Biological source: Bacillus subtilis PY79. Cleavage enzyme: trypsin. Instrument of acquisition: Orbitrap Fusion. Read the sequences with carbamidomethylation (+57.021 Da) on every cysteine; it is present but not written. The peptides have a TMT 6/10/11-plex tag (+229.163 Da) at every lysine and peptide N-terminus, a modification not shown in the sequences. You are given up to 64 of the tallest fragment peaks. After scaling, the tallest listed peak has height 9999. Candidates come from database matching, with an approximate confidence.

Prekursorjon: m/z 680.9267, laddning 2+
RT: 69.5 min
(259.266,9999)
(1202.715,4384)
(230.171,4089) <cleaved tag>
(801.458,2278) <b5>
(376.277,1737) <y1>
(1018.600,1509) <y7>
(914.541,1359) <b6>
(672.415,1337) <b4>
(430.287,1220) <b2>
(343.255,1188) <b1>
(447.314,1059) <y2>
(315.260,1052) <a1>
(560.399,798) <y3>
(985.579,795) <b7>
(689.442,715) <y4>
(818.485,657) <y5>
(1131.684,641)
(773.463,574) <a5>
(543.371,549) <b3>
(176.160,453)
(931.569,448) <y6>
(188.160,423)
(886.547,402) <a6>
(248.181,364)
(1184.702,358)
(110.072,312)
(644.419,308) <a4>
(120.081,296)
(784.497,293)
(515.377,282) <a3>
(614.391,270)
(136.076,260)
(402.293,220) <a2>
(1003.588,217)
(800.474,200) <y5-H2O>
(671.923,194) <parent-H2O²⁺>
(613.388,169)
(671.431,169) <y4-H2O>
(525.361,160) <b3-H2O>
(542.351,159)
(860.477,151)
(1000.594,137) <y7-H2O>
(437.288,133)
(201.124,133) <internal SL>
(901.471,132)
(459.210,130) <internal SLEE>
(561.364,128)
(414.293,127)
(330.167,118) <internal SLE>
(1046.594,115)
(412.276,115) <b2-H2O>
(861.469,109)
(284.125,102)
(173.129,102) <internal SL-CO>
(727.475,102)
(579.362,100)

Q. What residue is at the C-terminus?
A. K = lysine.

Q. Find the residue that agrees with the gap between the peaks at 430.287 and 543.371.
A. Difference 113.084, in line with leucine or isoleucine (L/I) (residue mass 113.084).

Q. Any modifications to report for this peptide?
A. The answer is no.

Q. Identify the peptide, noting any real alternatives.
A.
* LSLEELAK | almost certain, 99%

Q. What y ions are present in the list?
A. y1, y2, y3, y4, y5, y6 and y7.

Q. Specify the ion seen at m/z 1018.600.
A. Ion: y7. m/z: 1018.600. Corresponds to the last 7 residues (SLEELAK), charge 1+.

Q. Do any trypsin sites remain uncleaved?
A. No missed cleavages.